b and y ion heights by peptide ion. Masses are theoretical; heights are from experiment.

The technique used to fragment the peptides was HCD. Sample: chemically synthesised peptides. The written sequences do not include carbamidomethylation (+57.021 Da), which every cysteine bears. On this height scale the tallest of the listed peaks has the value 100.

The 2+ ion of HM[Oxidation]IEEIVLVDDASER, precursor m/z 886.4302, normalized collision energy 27
175.12 13 y1
285.10 100 b2
391.19 4 y3
398.19 27 b3
462.23 34 y4
527.23 21 b4
577.26 38 y5
656.27 24 b5
692.28 45 y6
769.35 41 b6
791.35 48 y7
817.90 9 y14(2+)
868.42 61 b7
904.44 84 y8
981.51 28 b8
1003.51 81 y9
1080.58 21 b9
1116.59 41 y10
1195.60 11 b10
1245.63 28 y11
1310.63 7 b11
1374.67 37 y12
1487.76 69 y13
1634.79 3 y14

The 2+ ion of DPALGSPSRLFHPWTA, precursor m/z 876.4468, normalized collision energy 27
191.10 1 y2
213.09 3 b2
377.18 3 y3
397.21 5 b4
454.23 4 b5
474.23 60 y4
541.26 5 b6
606.32 1 y10(2+)
611.29 5 y5
639.83 14 b12(2+)
649.84 1 y11(2+)
678.35 2 y12(2+)
688.36 10 b13(2+)
734.89 4 y13(2+)
758.36 2 y6
770.41 4 y14(2+)
781.40 19 b14(2+)
818.93 100 y15(2+)
831.92 14 b15(2+)
881.45 1 b9
994.53 2 b10
1027.55 1 y8
1141.60 10 b11
1211.63 7 y10
1278.66 38 b12
1298.66 2 y11
1355.69 6 y12
1468.77 1 y13

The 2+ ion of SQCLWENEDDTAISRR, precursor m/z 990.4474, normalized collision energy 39
175.12 76 y1
216.10 97 b2
331.22 3 y2
376.13 100 b3
418.25 5 y3
489.21 9 b4
588.78 5 y10(2+)
602.37 3 y5
675.29 6 b5
703.42 24 y6
746.34 5 y12(2+)
818.45 15 y7
933.47 3 y8

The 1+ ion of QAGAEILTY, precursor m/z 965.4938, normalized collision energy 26
182.08 1 y1
200.10 8 b2
257.12 5 b3
328.16 13 b4
396.21 8 y3
457.20 65 b5
509.30 5 y4
570.29 100 b6
638.34 16 y5
683.37 68 b7
766.40 30 y7
784.42 34 b8

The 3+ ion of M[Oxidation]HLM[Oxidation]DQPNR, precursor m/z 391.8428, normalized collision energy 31
175.12 25 y1
193.61 12 y3(2+)
273.11 6 b4(2+)
285.10 26 b2
289.16 21 y2
330.63 6 b5(2+)
386.21 100 y3
398.19 39 b3
514.27 2 y4
545.22 13 b4
629.30 2 y5
660.25 4 b5

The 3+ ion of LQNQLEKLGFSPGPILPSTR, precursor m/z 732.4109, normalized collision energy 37
175.12 12 y1
242.15 34 b2
276.17 4 y2
356.19 19 b3
363.20 4 y3
392.24 14 y7(2+)
460.25 100 y4
469.28 15 y9(2+)
484.25 8 b4
573.34 45 y5
597.34 5 b5
686.42 20 y6
735.43 5 y14(2+)
783.47 46 y7
840.49 56 y8
854.47 4 b7
856.49 3 y16(2+)
920.52 6 y17(2+)
937.55 78 y9
967.56 3 b8
1024.58 24 y10
1171.65 8 y11
1228.67 24 y12
1341.75 13 y13

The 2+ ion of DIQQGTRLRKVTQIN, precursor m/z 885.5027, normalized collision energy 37
133.06 17 y1
229.12 33 b2
246.14 17 y2
357.18 24 b3
374.20 7 y3
598.85 18 b10(2+)
698.90 12 b12(2+)
707.42 20 y12(2+)
762.93 33 b13(2+)
771.45 12 y13(2+)
799.41 9 b7
819.48 100 b14(2+)
827.99 67 y14(2+)
1068.59 12 b9

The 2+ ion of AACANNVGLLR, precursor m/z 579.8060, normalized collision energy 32
143.08 20 b2
175.12 22 y1
288.20 20 y2
303.11 47 b3
374.15 5 b4
393.24 1 y7(2+)
401.29 10 y3
428.75 1 y8(2+)
458.31 100 y4
488.19 2 b5
508.77 23 y9(2+)
544.29 2 y10(2+)
557.38 34 y5
602.24 3 b6
671.42 38 y6
701.30 3 b7
785.46 92 y7
856.50 97 y8
871.41 1 b9
1016.53 35 y9
1087.57 1 y10

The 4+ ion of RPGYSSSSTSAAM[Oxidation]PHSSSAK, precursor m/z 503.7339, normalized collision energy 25
147.11 3 y1
281.14 2 b5(2+)
308.66 1 y6(2+)
324.66 8 b6(2+)
357.18 3 y7(2+)
363.84 8 y11(3+)
368.17 11 b7(2+)
397.52 12 y12(3+)
411.69 8 b8(2+)
426.53 2 y13(3+)
430.70 8 y8(2+)
462.21 10 b9(2+)
466.22 26 y9(2+)
474.25 2 b4
501.74 38 y10(2+)
505.73 2 b10(2+)
541.25 2 b11(2+)
545.25 100 y11(2+)
561.28 8 b5
595.78 46 y12(2+)
639.29 31 y13(2+)
648.31 20 b6
682.81 7 y14(2+)
713.36 24 y7
735.34 20 b7
822.37 10 b8
860.39 3 y8
923.42 2 b9
931.43 3 y9

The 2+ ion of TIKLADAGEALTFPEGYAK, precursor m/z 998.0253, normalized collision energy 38
147.11 12 y1
215.14 13 b2
218.15 17 y2
343.23 4 b3
381.21 11 y3
438.23 38 y4
456.32 27 b4
527.36 7 b5
567.28 7 y5
642.38 4 b6
664.33 100 y6
713.42 3 b7
811.40 22 y7
912.45 11 y8
970.52 4 b10
1025.53 5 y9
1096.57 6 y10
1353.67 4 y13

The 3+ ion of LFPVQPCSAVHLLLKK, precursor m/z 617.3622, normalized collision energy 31
147.11 19 y1
261.16 23 b2
275.21 10 y2
376.26 5 y6(2+)
388.29 4 y3
501.38 9 y4
584.85 9 y10(2+)
585.34 4 b5
614.46 9 y5
633.37 100 y11(2+)
697.40 16 y12(2+)
746.94 6 y13(2+)
751.52 9 y6
795.46 64 y14(2+)
1008.66 5 y9
1168.69 5 y10
1265.74 60 y11

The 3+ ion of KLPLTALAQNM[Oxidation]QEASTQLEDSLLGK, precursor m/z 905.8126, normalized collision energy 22
147.11 11 y1
204.13 93 y2
242.19 30 b2
317.22 37 y3
430.30 12 y4
452.32 20 b4
501.78 5 y9(2+)
517.33 18 y5
525.82 7 b10(2+)
552.30 11 y10(2+)
553.37 15 b5
595.82 3 y11(2+)
599.34 33 b11(2+)
624.41 21 b6
631.34 7 y12(2+)
632.36 33 y6
663.37 34 b12(2+)
695.86 11 y13(2+)
727.89 92 b13(2+)
737.49 44 b7
759.89 15 y14(2+)
761.40 68 y7
763.41 100 b14(2+)
806.92 43 b15(2+)
808.53 27 b8
833.40 17 y15(2+)
857.45 26 b16(2+)
874.49 72 y8
890.43 31 y16(2+)
921.47 41 b17(2+)
936.59 29 b9
954.45 25 y17(2+)
978.02 37 b18(2+)
989.97 35 y18(2+)
1002.55 49 y9
1042.54 22 b19(2+)
1046.52 17 y19(2+)
1050.63 12 b10
1082.03 6 y20(2+)
1100.05 8 b20(2+)
1103.59 54 y10
1132.56 9 y21(2+)
1143.57 12 b21(2+)
1190.63 78 y11
1197.67 15 b11
1200.11 20 b22(2+)
1237.63 35 y23(2+)
1256.65 28 b23(2+)
1261.66 65 y12
1325.72 4 b12
1390.71 31 y13
1454.77 6 b13
1518.76 12 y14
1665.80 4 y15

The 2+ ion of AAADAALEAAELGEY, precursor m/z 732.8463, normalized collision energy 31
143.08 18 b2
182.08 100 y1
214.12 11 b3
311.12 11 y2
329.15 29 b4
368.15 13 y3
400.18 34 b5
471.22 34 b6
481.23 15 y4
584.30 21 b7
610.27 4 y5
681.31 4 y6
713.35 34 b8
752.35 4 y7
784.38 31 b9
855.42 19 b10
881.39 3 y8
984.46 21 b11
994.47 1 y9
1097.55 2 b12
1136.55 2 y11
1154.57 2 b13

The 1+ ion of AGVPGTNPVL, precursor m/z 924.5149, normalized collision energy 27
228.13 1 b3
325.19 1 b4
328.22 6 y3
382.21 1 b5
442.27 6 y4
483.26 2 b6
543.31 1 y5
597.30 18 b7
694.35 2 b8
697.39 100 y7
793.42 7 b9
796.46 4 y8